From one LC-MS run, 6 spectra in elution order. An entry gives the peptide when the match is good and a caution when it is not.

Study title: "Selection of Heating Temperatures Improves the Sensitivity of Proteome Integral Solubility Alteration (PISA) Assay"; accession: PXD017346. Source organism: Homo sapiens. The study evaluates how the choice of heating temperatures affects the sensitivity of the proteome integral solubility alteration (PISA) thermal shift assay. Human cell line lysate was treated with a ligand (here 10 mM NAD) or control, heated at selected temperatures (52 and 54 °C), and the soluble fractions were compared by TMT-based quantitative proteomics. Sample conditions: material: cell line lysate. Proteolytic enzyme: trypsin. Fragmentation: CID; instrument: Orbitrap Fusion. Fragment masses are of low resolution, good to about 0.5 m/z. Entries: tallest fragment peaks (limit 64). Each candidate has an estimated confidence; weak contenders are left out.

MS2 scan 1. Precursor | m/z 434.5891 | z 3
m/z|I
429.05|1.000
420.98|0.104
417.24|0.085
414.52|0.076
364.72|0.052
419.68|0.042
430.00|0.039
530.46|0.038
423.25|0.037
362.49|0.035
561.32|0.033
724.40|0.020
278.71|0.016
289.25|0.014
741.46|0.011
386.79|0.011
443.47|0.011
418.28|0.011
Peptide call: [TMT6plex]-AIFQT[Dehydrated]IQNR [85%]
Theoretical neutral mass: 1300.7455 Da
Protein's organism: Homo sapiens
Observed mass: 1300.745 Da
Identified fragments: y_6-H2O(2+) (362.49), b_2 (414.52), y_3 (417.24), y_3 iso1 (418.28), prec-H2O(3+) (429.05), y_4 (530.46), b_3 (561.32), y_6 (741.46)

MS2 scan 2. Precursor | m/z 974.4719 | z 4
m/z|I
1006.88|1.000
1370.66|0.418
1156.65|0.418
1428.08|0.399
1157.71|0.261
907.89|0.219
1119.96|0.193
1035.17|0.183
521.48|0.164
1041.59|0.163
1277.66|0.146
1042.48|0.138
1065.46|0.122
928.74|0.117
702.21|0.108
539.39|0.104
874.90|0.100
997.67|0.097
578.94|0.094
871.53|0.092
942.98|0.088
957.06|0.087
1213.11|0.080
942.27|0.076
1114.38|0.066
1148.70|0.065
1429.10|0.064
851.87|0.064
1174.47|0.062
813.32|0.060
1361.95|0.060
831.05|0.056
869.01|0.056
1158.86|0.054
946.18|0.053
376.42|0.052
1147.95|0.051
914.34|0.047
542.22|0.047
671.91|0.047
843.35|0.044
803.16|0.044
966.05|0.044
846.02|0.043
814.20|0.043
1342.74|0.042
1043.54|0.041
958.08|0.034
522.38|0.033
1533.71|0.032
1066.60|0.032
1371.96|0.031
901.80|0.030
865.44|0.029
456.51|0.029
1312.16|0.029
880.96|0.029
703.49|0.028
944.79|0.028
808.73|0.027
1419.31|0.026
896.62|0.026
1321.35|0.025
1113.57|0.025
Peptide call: [TMT6plex]-QLSQATAAATNHTTDN[Deamidated]GVGPEEESVDPNQYYK[TMT6plex] [30%]; [TMT6plex]-QLSQATAAATN[Deamidated]HTTDNGVGPEEESVDPNQYYK[TMT6plex] [30%]; [TMT6plex]-Q[Deamidated]LSQATAAATNHTTDNGVGPEEESVDPNQYYK[TMT6plex] [25%]; [TMT6plex]-QLSQ[Deamidated]ATAAATNHTTDNGVGPEEESVDPNQYYK[TMT6plex] [5%]
The peaks do not settle the modification site.
Protein's organism: Homo sapiens
Observed mass: 3893.858 Da
Identified fragments under the best match: y_1 (376.42), y_6(2+) or y_2-H2O (521.48), y_2 (539.39), y_7(2+) (578.94), y_9(2+) (671.91), y_3 (702.21), y_12(2+) (865.44), b_16(2+) (928.74), b_17(2+) (957.06), b_18-H2O(2+) (997.67), b_18(2+) (1006.88), b_19(2+) (1035.17), y_6 (1041.59), y_7 (1156.65), y_7 iso1 (1157.71), y_9 (1342.74), b_26(2+) (1428.08)

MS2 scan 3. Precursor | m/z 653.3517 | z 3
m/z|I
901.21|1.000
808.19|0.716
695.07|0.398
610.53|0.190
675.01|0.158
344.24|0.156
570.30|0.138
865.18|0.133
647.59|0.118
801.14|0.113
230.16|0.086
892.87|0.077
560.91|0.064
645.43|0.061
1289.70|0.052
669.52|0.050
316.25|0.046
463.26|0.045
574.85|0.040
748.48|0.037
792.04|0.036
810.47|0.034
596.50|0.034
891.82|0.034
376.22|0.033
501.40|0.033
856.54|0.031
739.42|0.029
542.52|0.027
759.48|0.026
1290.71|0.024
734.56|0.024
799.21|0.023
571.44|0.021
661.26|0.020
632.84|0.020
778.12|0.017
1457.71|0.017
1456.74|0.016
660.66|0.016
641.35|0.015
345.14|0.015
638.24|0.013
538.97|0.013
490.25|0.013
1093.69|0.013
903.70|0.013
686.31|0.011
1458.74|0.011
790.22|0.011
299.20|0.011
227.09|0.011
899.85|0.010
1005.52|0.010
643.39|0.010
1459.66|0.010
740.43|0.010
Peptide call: none found
Observed mass: 1957.033 Da

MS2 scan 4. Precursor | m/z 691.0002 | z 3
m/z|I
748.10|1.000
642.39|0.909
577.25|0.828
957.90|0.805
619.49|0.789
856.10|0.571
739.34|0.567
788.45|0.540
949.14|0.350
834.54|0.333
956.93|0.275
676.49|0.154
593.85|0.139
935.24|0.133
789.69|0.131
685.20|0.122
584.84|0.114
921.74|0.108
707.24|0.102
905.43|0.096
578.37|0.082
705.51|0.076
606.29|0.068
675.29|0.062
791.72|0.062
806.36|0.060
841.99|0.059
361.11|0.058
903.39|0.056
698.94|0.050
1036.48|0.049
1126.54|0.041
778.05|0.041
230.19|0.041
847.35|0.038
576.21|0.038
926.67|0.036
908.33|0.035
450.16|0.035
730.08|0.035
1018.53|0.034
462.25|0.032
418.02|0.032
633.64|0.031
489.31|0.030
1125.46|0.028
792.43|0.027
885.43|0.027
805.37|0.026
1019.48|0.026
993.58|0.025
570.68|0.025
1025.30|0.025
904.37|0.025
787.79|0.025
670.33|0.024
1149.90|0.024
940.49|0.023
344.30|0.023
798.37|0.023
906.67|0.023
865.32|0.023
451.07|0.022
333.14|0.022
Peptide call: unidentified
Observed mass: 2069.979 Da

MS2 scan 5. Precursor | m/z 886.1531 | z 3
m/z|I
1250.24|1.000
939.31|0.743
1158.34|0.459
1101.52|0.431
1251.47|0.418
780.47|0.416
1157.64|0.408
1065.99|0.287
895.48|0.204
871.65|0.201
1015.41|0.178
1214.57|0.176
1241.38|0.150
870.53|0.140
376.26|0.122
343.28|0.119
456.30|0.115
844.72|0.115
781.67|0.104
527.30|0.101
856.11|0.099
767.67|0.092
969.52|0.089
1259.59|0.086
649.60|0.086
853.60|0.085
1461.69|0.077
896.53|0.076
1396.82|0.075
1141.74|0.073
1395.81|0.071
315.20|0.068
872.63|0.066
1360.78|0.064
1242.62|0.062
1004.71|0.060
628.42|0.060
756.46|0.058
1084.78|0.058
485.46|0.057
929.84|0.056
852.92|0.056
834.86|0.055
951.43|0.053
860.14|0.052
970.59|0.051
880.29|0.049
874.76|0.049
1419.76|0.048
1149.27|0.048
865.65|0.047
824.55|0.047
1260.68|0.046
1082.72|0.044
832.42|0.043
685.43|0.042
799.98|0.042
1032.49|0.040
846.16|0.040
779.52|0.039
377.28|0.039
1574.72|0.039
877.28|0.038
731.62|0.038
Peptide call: [TMT6plex]-ILATGANVILTTGGIDDMC[Carbamidomethyl]LK[TMT6plex] + a sodium ion in place of a proton (+21.982 Da) (site open) [90%]
Protein's organism: Homo sapiens
Observed mass: 2655.437 Da
Identified fragments: b_1 (343.28), y_1 (376.26), y_1 iso1 (377.28), b_2 (456.30), b_3 (527.30), b_4 (628.42), b_5 (685.43), y_11(2+) (731.62), y_4 (780.47), y_13(2+) (844.72), b_7-NH3 (853.60), b_7 (870.53), b_17(2+) (939.31), b_8 (969.52), b_8 iso1 (970.59), b_18(2+) (1004.71), y_6-NH3 or y_17(2+) (1015.41), y_6 (1032.49), y_18(2+) (1065.99), b_9 (1082.72), b_19(2+) (1084.78), y_19(2+) (1101.52), y_20(2+) (1157.64), y_9 (1259.59), y_9 iso1 (1260.68), y_10 (1360.78), y_11 (1461.69), y_12 (1574.72)

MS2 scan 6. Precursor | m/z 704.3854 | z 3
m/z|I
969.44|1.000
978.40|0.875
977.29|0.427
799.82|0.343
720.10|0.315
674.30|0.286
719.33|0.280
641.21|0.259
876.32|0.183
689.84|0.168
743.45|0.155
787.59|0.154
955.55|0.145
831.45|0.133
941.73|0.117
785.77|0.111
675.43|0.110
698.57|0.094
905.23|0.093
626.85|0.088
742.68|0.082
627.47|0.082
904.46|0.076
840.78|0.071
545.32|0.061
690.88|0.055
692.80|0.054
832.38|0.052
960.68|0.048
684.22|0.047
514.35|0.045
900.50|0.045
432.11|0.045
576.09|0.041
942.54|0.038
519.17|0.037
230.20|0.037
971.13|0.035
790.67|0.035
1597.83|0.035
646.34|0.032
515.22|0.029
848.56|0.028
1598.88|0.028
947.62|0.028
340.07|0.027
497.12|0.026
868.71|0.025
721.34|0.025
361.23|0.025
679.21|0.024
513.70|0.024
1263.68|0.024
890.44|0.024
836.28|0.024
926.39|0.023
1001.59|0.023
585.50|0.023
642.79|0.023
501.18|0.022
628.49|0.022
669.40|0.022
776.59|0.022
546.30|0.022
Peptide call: [TMT6plex]-MALELLTQEFGIPIER, carrying a sodium ion in place of a proton (+21.982 Da) at an undetermined site [90%]
Protein's organism: Homo sapiens
Observed mass: 2110.134 Da
Identified fragments: b_1 (361.23), b_2 (432.11), y_4 (514.35), b_3 (545.32), b_3 iso1 (546.30), y_5 (627.47), y_5 iso1 (628.49), b_9(2+) (641.21), a_4 (646.34), b_4 (674.30), b_4 iso1 (675.43), y_6 (684.22), prec-H2O(3+) (698.57), y_12(2+) (719.33), b_11(2+) (742.68), b_5 (787.59), b_12(2+) (799.82), y_7 (831.45), y_7 iso1 (832.38), y_14(2+) (840.78), y_15(2+) (876.32), b_6 (900.50), b_14(2+) (904.46), b_15(2+) (969.44), b_7 (1001.59), b_9-NH3 (1263.68), b_12 (1597.83), b_12 iso1 (1598.88)